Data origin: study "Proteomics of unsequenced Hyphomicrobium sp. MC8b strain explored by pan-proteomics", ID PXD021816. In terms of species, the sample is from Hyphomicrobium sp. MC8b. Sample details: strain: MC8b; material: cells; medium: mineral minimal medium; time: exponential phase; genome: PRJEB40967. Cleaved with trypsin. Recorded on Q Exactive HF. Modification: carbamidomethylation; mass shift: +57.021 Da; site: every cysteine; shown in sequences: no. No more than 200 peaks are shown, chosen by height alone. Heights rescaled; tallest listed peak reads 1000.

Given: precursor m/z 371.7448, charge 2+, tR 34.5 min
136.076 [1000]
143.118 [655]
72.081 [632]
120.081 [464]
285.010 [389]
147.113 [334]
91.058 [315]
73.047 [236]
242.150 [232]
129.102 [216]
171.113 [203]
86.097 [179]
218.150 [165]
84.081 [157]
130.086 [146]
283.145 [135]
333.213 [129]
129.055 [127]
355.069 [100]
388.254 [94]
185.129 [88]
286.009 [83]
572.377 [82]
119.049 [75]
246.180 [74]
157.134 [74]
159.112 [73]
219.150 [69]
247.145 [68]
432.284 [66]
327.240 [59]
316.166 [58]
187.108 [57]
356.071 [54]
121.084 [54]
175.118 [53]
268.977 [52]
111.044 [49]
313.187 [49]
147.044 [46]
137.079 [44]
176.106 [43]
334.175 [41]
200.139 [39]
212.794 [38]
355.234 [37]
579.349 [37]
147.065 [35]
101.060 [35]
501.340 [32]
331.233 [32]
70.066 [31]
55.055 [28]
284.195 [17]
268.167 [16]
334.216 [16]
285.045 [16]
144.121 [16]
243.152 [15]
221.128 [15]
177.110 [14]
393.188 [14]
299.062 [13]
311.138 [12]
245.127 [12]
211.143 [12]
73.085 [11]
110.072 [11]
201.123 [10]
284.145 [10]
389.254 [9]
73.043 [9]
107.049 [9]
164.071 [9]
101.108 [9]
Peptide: AVALGLAK
Assignment confidence: almost certain
Formula: C34H63N9O9
Calculated mass: 741.4749 Da
Intensity explained: 43%
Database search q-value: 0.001
From protein: Short-chain dehydrogenase/reductase SDR (HYPDE_30508, N0BB62)
Order not shown by the fragments: A1-V2
Annotation: 72.081 (V immonium) | 73.085 (V immonium 13C) | 84.081 (K-NH3 immonium) | 86.097 (L/I immonium) | 101.108 (K immonium) | 129.102 (y1-H2O) | 130.086 (y1-NH3) | 143.118 (a2) | 144.121 (a2 13C) | 147.113 (y1) | 171.113 (b2) | 200.139 (y2-H2O) | 201.123 (y2-NH3) | 218.150 (y2) | 242.150 (b3) | 243.152 (b3 13C) | 284.195 (int(VAL)) | 327.240 (a4) | 331.233 (y3) | 355.234 (b4) | 388.254 (y4) | 389.254 (y4 13C) | 501.340 (y5) | 572.377 (y6)